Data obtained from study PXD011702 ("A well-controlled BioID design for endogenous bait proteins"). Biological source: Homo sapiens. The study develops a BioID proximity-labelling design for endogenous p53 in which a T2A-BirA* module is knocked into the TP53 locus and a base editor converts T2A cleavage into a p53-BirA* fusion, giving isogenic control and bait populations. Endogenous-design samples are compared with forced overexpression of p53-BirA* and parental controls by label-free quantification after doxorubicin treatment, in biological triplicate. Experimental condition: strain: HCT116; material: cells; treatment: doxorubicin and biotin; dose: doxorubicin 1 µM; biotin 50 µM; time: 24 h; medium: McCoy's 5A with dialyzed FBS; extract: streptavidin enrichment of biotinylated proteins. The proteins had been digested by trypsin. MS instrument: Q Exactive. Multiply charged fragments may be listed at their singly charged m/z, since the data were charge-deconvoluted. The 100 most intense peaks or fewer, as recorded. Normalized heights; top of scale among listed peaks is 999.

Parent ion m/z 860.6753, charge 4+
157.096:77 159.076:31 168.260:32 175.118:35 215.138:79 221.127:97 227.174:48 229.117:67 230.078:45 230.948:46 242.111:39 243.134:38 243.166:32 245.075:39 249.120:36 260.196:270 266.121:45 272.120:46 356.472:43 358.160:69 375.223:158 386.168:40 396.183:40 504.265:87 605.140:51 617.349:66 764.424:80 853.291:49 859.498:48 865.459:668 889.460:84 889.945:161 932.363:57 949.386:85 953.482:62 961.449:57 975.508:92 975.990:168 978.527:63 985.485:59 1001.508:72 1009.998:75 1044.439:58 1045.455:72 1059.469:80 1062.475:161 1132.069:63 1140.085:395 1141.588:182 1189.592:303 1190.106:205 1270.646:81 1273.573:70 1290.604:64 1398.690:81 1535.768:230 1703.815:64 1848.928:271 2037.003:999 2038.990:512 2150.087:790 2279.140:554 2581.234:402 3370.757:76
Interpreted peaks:
y2	260.196
y3	375.223
y4	504.265
y5	617.349
y6	764.424
y7	865.459
y9	1141.588
y10	1270.646
y11	1398.690
y12	1535.768
y14++	889.460
y15	1848.928
y16++	975.508
y17	2037.003
y18	2150.087
y19	2279.140
y19++	1140.085
y20++	1189.592
b2	157.096
b3	272.120
b4	386.168
b9	949.386
b10	1062.475
b12	1290.604
y2-NH3	243.166
y17-H2O++	1009.998
b9-NH3	932.363
b10-H2O	1044.439
b10-NH3	1045.455
b12-NH3	1273.573
IT internal	215.138
VE internal	229.117
DN internal	230.078
EL internal	243.134
DE internal	245.075
DEL internal	358.160
Match: GVDNTFADELVELSTALEHQEYITFLEDLK - 99%
Elemental formula: C154H235N35O54
Precursor error: +0.1 ppm
Share of listed intensity explained: 71%
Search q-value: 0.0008
Protein: Complement component 1 Q subcomponent-binding protein, mitochondrial (C1QBP, Q07021)
Location: 247-276
Neutral mass: 3438.672 Da